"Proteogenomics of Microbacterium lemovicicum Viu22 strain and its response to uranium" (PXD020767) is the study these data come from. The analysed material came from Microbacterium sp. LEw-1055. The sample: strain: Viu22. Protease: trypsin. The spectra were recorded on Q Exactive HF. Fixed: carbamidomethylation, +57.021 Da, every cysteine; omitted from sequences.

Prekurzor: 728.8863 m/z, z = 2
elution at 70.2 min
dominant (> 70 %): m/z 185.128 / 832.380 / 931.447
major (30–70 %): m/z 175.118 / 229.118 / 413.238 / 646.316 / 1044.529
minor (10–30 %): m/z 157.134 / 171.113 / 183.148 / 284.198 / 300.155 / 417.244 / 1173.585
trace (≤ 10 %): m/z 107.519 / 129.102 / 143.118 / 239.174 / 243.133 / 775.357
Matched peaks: y1 +R = 175.118, y3 +LE = 417.244, y6 +GGD = 646.316, y7 +E = 775.357, y8 +G = 832.380, y9 +V = 931.447, y10 +I = 1044.529, y11 +E = 1173.585, b2 +IA = 185.128, b3 +V = 284.198, b4 +E = 413.238, a2 = 157.134, int(AV-28) = 143.118, int(AV) = 171.113, int(VE) = 229.118, int(EI) = 243.133, int(AVE) = 300.155
Leading candidate: IAVEIVGEGGDLER - very strong
PTMs: none
Calculated monoisotopic mass: 1455.7569 Da
Bond coverage: 9 of 13
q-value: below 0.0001
Order taken from the database: I1-A2, G9-D11, L12-E13